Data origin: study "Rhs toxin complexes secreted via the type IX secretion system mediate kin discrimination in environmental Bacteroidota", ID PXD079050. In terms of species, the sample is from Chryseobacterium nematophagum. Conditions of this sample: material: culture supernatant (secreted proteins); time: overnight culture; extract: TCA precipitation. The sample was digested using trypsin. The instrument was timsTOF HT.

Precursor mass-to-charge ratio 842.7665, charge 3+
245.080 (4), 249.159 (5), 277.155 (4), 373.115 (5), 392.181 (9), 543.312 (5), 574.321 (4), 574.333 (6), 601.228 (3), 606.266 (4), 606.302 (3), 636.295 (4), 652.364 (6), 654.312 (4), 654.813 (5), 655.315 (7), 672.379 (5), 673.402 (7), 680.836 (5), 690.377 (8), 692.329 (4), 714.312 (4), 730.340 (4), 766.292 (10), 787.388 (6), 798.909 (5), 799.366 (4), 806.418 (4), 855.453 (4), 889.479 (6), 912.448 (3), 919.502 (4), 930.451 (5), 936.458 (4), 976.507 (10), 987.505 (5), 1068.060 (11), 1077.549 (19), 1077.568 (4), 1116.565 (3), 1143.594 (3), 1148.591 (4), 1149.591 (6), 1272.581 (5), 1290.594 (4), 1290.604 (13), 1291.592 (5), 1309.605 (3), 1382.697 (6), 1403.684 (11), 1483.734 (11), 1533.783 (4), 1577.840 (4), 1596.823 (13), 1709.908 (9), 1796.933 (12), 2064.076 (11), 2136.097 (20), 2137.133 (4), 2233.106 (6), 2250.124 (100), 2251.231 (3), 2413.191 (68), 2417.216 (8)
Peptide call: IYDAN(-nh3)GLSLLTSFATSTDVAEAKR
Est. probability: 0.70
Alternatives: other (confidence 0.30)
Observed mass: 2525.278 Da
Peak annotations:
245.080 4 unassigned
249.159 5 a2
277.155 4 b2
373.115 5 unassigned
392.181 9 b3
543.312 5 unassigned
574.321 4 unassigned
574.333 6 y5
601.228 3 unassigned
606.266 4 unassigned
606.302 3 unassigned
636.295 4 unassigned
652.364 6 unassigned
654.312 4 unassigned
654.813 5 unassigned
655.315 7 unassigned
672.379 5 unassigned
673.402 7 y6
680.836 5 unassigned
690.377 8 unassigned
692.329 4 unassigned
714.312 4 unassigned
730.340 4 b7
766.292 10 unassigned
787.388 6 unassigned
798.909 5 y15++
799.366 4 b8-H2O
806.418 4 unassigned
855.453 4 y16++
889.479 6 y8
912.448 3 b9-H2O
919.502 4 unassigned
930.451 5 b9
936.458 4 unassigned
976.507 10 y9
987.505 5 unassigned
1068.060 11 y21++
1077.549 19 y10
1077.568 4 unassigned
1116.565 3 y22-H2O++
1143.594 3 unassigned
1148.591 4 y11
1149.591 6 unassigned
1272.581 5 unassigned
1290.594 4 unassigned
1290.604 13 unassigned
1291.592 5 unassigned
1309.605 3 unassigned
1382.697 6 y13
1403.684 11 unassigned
1483.734 11 y14
1533.783 4 unassigned
1577.840 4 unassigned
1596.823 13 y15
1709.908 9 y16
1796.933 12 y17
2064.076 11 y20
2136.097 20 unassigned
2137.133 4 unassigned
2233.106 6 y22-NH3
2250.124 100 y22
2251.231 3 unassigned
2413.191 68 y23
2417.216 8 unassigned